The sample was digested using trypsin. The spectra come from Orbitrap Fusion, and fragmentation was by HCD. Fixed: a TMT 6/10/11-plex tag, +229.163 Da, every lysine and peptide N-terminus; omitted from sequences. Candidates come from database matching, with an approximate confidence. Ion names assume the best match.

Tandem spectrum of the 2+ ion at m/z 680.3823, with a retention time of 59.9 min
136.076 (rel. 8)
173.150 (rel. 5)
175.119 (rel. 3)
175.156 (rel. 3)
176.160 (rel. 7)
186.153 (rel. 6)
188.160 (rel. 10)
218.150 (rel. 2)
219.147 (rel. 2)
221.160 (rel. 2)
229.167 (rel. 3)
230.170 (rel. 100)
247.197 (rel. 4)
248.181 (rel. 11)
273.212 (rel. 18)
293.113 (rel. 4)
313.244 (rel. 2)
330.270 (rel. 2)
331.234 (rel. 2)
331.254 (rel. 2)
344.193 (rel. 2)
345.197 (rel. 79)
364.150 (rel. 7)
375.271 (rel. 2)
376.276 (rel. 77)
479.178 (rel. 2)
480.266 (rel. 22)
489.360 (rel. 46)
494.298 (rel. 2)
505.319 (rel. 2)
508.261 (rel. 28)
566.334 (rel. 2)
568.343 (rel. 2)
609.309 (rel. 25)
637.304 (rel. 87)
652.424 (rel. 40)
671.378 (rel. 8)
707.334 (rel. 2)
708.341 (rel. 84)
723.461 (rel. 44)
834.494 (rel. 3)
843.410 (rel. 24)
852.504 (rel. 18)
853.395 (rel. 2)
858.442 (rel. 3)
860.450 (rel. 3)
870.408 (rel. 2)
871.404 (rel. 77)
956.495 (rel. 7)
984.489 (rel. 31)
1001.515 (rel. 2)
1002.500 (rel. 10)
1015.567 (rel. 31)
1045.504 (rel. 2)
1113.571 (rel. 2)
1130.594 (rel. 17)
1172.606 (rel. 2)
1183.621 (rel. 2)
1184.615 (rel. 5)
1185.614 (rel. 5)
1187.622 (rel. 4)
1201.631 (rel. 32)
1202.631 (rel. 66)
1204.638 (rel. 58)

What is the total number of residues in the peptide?
The peptide is 7 residues long.

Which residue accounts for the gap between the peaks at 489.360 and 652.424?
For a gap of 163.064, the match is tyrosine (Y), with residue mass 163.063.

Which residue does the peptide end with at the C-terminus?
K (lysine).

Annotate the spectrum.
136.076 [imm Y] | 230.170 [intact tag] | 293.113 [int YE] | 345.197 [b(1)] | 364.150 [int YEA] | 376.276 [y(1)] | 480.266 [a(2)] | 489.360 [y(2)] | 508.261 [b(2)] | 609.309 [a(3)] | 637.304 [b(3)] | 652.424 [y(3)] | 671.378 [prec-H2O^2] | 708.341 [b(4)] | 723.461 [y(4)] | 834.494 [y(5)-H2O] | 843.410 [a(5)] | 852.504 [y(5)] | 853.395 [b(5)-H2O] | 871.404 [b(5)] | 956.495 [a(6)] | 984.489 [b(6)] | 1015.567 [y(6)]

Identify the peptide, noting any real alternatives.
  DYEAYLK (near certain)

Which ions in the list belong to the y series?
y1, y2, y3, y4, y5 and y6.